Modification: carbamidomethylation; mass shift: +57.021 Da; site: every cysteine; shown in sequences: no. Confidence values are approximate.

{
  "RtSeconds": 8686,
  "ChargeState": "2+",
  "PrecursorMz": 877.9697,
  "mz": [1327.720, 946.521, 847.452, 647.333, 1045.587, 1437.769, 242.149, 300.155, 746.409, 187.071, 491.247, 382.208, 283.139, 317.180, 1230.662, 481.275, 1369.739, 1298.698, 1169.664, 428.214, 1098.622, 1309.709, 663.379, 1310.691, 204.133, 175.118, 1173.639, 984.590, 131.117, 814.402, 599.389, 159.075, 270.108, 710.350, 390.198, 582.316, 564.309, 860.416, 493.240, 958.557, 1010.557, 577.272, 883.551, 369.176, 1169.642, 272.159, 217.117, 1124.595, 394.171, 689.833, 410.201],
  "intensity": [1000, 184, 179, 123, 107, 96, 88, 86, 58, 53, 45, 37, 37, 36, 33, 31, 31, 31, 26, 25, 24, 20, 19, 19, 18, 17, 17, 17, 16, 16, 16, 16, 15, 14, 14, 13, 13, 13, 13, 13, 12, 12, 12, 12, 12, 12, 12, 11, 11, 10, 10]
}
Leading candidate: GELQPGQVVTVGVTGEGK - high, 99%
Chemical formula: C75H127N21O27; Precursor neutral mass: 1753.925 Da
Fragment annotation:
mz,ion
204.13,y2 +GK
390.20,y4 +GE
491.25,y5 +T
647.33,y7 +GV
746.41,y8 +V
847.45,y9 +T
946.52,y10 +V
1045.59,y11 +V
1173.64,y12 +Q
1230.66,y13 +G
1327.72,y14 +P
187.07,b2 +GE
300.16,b3 +L
428.21,b4 +Q
710.35,b7 +PGQ
1309.71,y14-H2O
1310.69,y14-NH3
1437.77,y15-H2O
410.20,b4-H2O
159.08,a2
272.16,a3
242.15,internal LQ
283.14,internal QPG
382.21,internal PGQV
481.28,internal PGQVV

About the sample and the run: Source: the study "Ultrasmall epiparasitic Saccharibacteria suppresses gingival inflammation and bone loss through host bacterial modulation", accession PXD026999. The specimen is from Schaalia odontolytica. The study asks how association with the ultrasmall epibiont Saccharibacteria (TM7) changes its host bacterium Schaalia odontolytica XH001 and its ability to induce periodontal inflammation. Cell wall proteomes of XH001 cultures with and without the TM7 epibiont (5 biological replicates each) were compared by nanoLC-MS/MS. Proteins were proteolysed with trypsin. Tandem mass spectra were obtained on Orbitrap Fusion.